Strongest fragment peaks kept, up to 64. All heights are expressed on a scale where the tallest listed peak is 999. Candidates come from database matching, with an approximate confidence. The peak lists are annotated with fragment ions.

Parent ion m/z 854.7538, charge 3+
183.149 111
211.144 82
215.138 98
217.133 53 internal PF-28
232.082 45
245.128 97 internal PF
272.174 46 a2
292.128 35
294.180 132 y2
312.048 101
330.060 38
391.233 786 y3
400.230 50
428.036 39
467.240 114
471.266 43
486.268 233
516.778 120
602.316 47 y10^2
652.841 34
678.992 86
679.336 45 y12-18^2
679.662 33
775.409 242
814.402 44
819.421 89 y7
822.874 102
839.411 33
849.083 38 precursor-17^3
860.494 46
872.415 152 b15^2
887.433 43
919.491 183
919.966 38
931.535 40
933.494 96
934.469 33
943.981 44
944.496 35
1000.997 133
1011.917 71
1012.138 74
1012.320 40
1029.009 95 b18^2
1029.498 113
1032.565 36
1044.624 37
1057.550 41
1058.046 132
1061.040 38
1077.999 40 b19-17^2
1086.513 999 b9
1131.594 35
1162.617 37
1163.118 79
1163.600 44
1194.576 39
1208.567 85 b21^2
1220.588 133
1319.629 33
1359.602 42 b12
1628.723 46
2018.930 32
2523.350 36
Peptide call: WLIDSRDEATGDRLDALEDPFK
Posterior probability: 0.90
Mods: none
Protein: Succinate dehydrogenase iron-sulfur subunit (CCNA_03641, A0A0H3CC40)
Species: Caulobacter vibrioides
Stretches of unproven order: W1-A9, T10-D12, R13-D15, A16-E18

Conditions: The sample was taken from Caulobacter vibrioides NA1000. The study examines three hipBA toxin-antitoxin modules in Caulobacter crescentus and their role in antibiotic persistence and phosphorylation of aminoacyl-tRNA synthetases. These runs are an initial phosphoproteome of unstressed wild-type NA1000 in exponential growth, analysed as strong cation exchange fractions enriched for phosphopeptides. Proteins were proteolysed with trypsin. Measured on Q Exactive (HCD).